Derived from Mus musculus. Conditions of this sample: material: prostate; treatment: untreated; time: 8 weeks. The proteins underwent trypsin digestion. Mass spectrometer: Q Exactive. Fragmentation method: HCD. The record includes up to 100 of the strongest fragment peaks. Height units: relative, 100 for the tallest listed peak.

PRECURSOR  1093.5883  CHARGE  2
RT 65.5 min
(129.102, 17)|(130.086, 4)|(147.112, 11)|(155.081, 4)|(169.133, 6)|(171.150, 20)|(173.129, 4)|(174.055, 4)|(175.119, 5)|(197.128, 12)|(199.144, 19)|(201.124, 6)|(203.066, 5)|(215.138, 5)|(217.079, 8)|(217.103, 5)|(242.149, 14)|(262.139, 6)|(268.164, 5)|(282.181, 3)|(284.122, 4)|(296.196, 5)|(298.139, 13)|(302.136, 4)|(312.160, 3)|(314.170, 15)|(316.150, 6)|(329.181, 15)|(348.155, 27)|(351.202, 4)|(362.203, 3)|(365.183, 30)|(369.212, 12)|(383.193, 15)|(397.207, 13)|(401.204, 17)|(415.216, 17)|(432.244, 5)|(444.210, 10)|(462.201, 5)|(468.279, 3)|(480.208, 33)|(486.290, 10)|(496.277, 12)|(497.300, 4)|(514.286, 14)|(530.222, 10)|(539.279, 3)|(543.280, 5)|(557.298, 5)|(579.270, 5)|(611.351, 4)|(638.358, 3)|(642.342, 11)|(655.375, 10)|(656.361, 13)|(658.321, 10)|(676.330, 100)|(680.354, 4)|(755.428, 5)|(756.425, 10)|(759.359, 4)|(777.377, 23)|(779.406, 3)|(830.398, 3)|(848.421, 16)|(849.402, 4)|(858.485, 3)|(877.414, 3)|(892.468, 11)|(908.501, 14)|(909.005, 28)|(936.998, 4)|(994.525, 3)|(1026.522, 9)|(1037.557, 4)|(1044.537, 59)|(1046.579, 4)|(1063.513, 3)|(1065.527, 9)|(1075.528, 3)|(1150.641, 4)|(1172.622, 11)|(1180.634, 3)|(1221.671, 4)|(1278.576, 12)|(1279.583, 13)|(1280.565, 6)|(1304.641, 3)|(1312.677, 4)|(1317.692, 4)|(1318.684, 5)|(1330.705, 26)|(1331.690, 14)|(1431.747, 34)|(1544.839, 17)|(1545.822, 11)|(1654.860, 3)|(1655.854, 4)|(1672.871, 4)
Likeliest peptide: VVDSLQLTGTKPVATPVDW[Dioxidation]K (90%)
Modifications: dioxidation on W19 | Elemental formula: C98H160N24O32 | Mass error: -0.5 ppm | Explained intensity: 72% | Backbone bonds with an ion: 16 of 19 | Organism: Mus musculus | Residues whose order the peaks leave open: G9-T10, P12-V13
Ions assigned:
147.112 → y1
365.183 → y2
480.208 → y3
579.270 → y4
676.330 → y5
777.377 → y6
848.421 → y7
1044.537 → y9
1172.622 → y10
1330.705 → y12
1431.747 → y13
1544.839 → y14
1672.871 → y15
936.998 → y17(2+)
994.525 → y18(2+)
199.144 → b2
314.170 → b3
401.204 → b4
514.286 → b5
642.342 → b6
755.428 → b7
129.102 → y1-H2O
130.086 → y1-NH3
348.155 → y2-NH3
462.201 → y3-H2O
658.321 → y5-H2O
759.359 → y6-H2O
830.398 → y7-H2O
1026.522 → y9-H2O
1312.677 → y12-H2O
1654.860 → y15-H2O
1655.854 → y15-NH3
383.193 → b4-H2O
496.277 → b5-H2O
1221.671 → b12-H2O
611.351 → b12-H2O(2+)
171.150 → a2
486.290 → a5
169.133 → int. PV-CO
173.129 → int. SL-CO
197.128 → int. PV
201.124 → int. SL
203.066 → int. DS
215.138 → int. LT
242.149 → int. LQ
268.164 → int. PVA
284.122 → int. VDS-H2O
298.139 → int. DSL-H2O
302.136 → int. VDS
316.150 → int. DSL
329.181 → int. SLQ
369.212 → int. PVAT
415.216 → int. VDSL
444.210 → int. DSLQ
530.222 → int. PVDW[Dioxidation]